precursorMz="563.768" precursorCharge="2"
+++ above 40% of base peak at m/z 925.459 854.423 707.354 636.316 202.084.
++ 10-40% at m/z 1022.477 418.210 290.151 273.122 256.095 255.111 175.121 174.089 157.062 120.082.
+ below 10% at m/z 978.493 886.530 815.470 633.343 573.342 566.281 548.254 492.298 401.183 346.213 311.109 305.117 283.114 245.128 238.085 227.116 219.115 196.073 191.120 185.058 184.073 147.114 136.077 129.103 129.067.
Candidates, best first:
1) NSAFAAFQDR, 99%
Modified residues: none
Chemical formula: C49H71N15O16
Theoretical neutral mass: 1125.5203 Da
Explained intensity: 83%
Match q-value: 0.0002
Observed mass: 1125.521 Da
Stretches of unproven order: N1-S2, A6-F7
Ion assignments:
175.121 y1
290.151 y2
418.210 y3
636.316 y5
707.354 y6
854.423 y7
925.459 y8
202.084 b2
273.122 b3
401.183 y3-NH3
548.254 y4-NH3
184.073 b2-H2O
185.058 b2-NH3
255.111 b3-H2O
256.095 b3-NH3
174.089 a2
245.128 a3
191.120 internal AF-CO
219.115 internal AF
120.082 imm F

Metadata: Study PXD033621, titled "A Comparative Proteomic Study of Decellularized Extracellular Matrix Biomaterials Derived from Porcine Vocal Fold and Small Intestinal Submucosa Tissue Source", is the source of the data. The sample material stems from Sus scrofa. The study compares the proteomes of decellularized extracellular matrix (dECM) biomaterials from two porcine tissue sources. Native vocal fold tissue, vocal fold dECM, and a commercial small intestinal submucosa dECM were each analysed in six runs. Conditions of this sample: material: small intestinal submucosa; treatment: decellularized (commercial). Digestion enzyme: trypsin. These spectra were measured on Orbitrap Fusion.